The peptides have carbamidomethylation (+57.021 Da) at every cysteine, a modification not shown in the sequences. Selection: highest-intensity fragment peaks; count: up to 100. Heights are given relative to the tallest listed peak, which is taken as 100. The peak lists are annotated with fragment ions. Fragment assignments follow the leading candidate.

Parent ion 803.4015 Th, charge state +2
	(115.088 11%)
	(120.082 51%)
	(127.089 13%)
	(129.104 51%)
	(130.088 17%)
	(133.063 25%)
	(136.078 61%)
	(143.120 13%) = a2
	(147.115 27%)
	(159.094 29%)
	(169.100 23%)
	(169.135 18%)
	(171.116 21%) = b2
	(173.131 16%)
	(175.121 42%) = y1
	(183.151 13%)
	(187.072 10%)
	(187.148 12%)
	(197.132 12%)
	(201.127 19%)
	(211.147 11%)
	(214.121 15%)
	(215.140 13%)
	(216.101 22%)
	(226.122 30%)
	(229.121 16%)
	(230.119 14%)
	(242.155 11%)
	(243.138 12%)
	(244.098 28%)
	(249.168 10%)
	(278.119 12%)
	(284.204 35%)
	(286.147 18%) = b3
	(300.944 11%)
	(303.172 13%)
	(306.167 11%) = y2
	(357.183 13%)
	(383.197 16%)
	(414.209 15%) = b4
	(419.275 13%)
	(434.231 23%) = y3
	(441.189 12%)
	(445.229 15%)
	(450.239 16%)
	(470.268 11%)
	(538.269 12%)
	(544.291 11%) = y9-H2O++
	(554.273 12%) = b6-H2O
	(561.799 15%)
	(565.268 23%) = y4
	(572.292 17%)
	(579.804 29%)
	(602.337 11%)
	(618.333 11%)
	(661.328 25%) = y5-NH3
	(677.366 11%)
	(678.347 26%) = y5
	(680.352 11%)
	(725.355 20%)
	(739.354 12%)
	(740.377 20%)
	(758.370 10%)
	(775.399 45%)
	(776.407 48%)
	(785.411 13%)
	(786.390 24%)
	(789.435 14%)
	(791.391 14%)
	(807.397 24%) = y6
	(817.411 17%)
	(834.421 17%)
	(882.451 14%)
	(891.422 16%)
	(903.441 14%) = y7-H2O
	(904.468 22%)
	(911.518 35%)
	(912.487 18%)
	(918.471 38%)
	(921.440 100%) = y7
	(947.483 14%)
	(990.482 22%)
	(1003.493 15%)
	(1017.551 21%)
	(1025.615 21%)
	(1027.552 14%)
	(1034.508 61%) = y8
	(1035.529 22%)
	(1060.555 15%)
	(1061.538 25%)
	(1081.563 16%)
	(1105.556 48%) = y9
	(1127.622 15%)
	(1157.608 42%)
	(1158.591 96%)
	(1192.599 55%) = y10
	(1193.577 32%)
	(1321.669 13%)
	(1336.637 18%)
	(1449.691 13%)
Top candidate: IGDQSAINELMQMR
P(correct): 99%
Alternative assignments: n/a
Modified residues: none; Chemical formula: C65H112N20O23S2; Mass error: +14.6 ppm; Intensity explained: 24%; Bond coverage: 12 of 13; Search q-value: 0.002; Taxon: Homo sapiens; Residues whose order the peaks leave open: I1-G2

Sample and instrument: Sample source (organism): Homo sapiens. Recorded for this sample: strain: HK-2; material: cells; treatment: sodium oxalate. Digestion enzyme: trypsin. Mass spectrometer: Q Exactive. Fragmentation method: HCD.